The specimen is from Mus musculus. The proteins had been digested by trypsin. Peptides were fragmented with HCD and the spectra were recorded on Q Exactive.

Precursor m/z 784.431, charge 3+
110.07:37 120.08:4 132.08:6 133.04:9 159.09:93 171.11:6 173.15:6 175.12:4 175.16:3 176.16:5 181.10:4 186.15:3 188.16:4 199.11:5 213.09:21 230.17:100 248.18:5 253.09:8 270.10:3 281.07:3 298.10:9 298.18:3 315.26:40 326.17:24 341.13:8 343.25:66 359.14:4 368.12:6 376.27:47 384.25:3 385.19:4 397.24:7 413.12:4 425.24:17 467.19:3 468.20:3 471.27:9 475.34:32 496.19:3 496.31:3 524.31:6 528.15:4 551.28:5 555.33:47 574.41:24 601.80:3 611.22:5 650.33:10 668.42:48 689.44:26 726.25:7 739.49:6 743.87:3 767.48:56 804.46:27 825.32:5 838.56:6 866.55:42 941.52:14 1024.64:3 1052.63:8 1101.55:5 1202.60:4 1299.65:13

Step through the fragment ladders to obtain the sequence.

A precursor at m/z 784.431 with charge 3+ means a neutral mass of 2350.271 Da.

We read the y series from the C-terminus, starting from water plus a proton (19.018):
y1 376.27: +357.25 = K(+229.16)
y2 475.34: +99.07 = V
y3 574.41: +99.07 = V
y4 689.44: +115.03 = D
y5 804.46: +115.02 = D
y6 941.52: +137.06 = H
y7 1101.55: +160.03 = C(+57.02)
y8 1202.60: +101.05 = T
y9 1299.65: +97.05 = P
Taking the last y ion from MH+ leaves 1051.63 = residues not identified by this step

With a proton (1.007) as the starting point, the b ladder from the N-terminus reads:
b1 343.25: +342.24 = L/I with the terminal +229.16
b3 555.33: +212.08 = a mass that would fit D + P
b4 668.42: +113.09 = L/I
b5 767.48: +99.06 = V
b6 866.55: +99.07 = V
b7 1052.63: +186.08 = W

That gives [+229.1629]-L[212.08]LVVWPTC[+57.0215]HDDVVK[+229.1629]; these steps do not settle the rest. Mass does not tell L from I, so L stands for either.

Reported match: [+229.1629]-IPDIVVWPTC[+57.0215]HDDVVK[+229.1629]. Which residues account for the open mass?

212.08 = PD (calculated 212.080)
Whole peptide: calculated 2350.276 Da, measured 2350.271.

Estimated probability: 99%
Identified fragments:
mz,ion
110.07,imm H
133.04,imm C(cam)
159.09,imm W
171.11,internal PT-CO
181.10,internal PT-H2O
199.11,internal PT
213.09,internal PD
230.17,whole tag
253.09,internal HD
270.10,internal C[+57.0215]H-CO
298.10,internal C[+57.0215]H
315.26,a1
326.17,internal PDI
341.13,internal PTC[+57.0215]-H2O
343.25,b1
359.14,internal PTC[+57.0215]
368.12,internal HDD
376.27,y1
385.19,internal WPT
413.12,internal C[+57.0215]HD
425.24,internal PDIV
467.19,internal HDDV
471.27,y6^2+
475.34,y2
496.19,internal PTC[+57.0215]H
524.31,internal PDIVV
528.15,internal C[+57.0215]HDD
551.28,y7^2+
555.33,b3
574.41,y3
601.80,y8^2+
611.22,internal PTC[+57.0215]HD
650.33,y9^2+
668.42,b4
689.44,y4
726.25,internal PTC[+57.0215]HDD
739.49,a5
767.48,b5
804.46,y5
838.56,a6
866.55,b6
941.52,y6
1024.64,a7
1052.63,b7
1101.55,y7
1202.60,y8
1299.65,y9